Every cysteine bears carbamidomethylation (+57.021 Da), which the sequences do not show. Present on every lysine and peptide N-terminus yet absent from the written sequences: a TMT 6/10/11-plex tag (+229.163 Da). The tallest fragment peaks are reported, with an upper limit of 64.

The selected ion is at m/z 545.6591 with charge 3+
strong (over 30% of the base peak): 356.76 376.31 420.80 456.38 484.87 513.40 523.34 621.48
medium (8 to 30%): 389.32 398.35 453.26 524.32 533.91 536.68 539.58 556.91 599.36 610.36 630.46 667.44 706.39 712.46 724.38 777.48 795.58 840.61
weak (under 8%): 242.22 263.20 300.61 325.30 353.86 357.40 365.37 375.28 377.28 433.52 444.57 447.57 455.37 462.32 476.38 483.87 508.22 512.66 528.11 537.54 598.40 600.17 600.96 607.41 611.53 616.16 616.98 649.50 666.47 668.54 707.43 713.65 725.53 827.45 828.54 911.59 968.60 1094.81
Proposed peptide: ALGGALQAGGSFK, probability 99%
Modified residues: only the fixed ones; Elemental formula: C68[13C]8H125N17[15N]2O20; Calculated mass: 1633.9557 Da; Mass error: -0.2 ppm; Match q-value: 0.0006; Specificity: one end was not made by the enzyme; Residues whose order the peaks leave open: A1-A5
Labelled peaks: 376.31 is y1, 523.34 is y2, 610.36 is y3, 667.44 is y4, 724.38 is y5, 795.58 is y6, 398.35 is y6++, 462.32 is y7++, 599.36 is b5, 712.46 is b6, 356.76 is b6++, 840.61 is b7, 420.80 is b7++, 911.59 is b8, 456.38 is b8++, 968.60 is b9, 484.87 is b9++, 513.40 is b10++, 556.91 is b11++, 630.46 is b12++, 706.39 is y5-H2O, 777.48 is y6-H2O, 389.32 is y6-H2O++, 621.48 is b12-H2O++, 453.26 is b3-H2O or y7-H2O++, 539.58 is p-H2O+++, 377.28 is y1 isotope, 524.32 is y2 isotope, 600.17 is b5 isotope, 668.54 is y4 isotope, 713.65 is b6 isotope, 725.53 is y5 isotope

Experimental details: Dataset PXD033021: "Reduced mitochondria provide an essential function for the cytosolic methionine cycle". The sample comes from Paratrimastix pyriformis. Conditions of this sample: material: cells; tmt channels: differential centrifugation subcellular fractions (LOPIT). Proteins were cut into peptides with trypsin. Acquisition: CID on Orbitrap Fusion. Fragments were measured at unit resolution, so match them within 0.5 m/z.